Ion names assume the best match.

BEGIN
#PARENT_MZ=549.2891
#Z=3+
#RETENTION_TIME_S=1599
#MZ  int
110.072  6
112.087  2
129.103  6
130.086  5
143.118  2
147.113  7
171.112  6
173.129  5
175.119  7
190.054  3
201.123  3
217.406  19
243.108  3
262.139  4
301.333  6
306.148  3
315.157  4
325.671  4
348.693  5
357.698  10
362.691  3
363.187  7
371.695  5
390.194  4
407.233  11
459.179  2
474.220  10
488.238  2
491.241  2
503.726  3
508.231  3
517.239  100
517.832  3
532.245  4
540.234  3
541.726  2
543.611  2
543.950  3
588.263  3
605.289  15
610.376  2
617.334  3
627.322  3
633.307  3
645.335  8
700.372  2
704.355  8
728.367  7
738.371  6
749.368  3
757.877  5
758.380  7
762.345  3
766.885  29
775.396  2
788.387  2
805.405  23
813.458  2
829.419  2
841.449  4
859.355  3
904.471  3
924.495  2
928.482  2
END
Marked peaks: imm. R-NH3 = 112.09; y1-H2O = 129.10; y1-NH3 = 130.09; a2 = 143.12; y1 = 147.11; b2 = 171.11; y2 = 262.14; b8-H2O++ = 362.69; y3 = 363.19; b8++ = 371.70; internal-NQTD = 459.18; y4-NH3 = 474.22; y4 = 491.24; precursor-NH3+++ = 543.61; precursor-NH3+++ iso1 = 543.95; y5-NH3 = 588.26; y5 = 605.29; a7 = 617.33; b7-H2O = 627.32; b7 = 645.34; y6 = 704.36; y14++ = 738.37; y15-H2O++ = 757.88; y15-NH3++ = 758.38; y15++ = 766.89; y7-NH3 = 788.39; y7 = 805.41; a9 = 813.46; b9 = 841.45; y8 = 904.47; b10-H2O = 924.50
Rank 1: IGSGRSSPVTVNQTDK
Estimated confidence: 0.99
Mods: none
Monoisotopic mass: 1644.8431 Da
Precursor error: +1.4 ppm
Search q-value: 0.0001
Protein match: Neuron navigator 3 (Nav3, Q80TN7)
Organism: Mus musculus
Measured neutral mass: 1644.845 Da
Order not shown by the fragments: S3-S7

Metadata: Sample species: Mus musculus. Sample conditions: strain: C57BL/10J; extract: SDS lysate, MED FASP LysC and trypsin digest. enzyme=trypsin. Fragmentation by HCD; spectra measured on Q Exactive HF.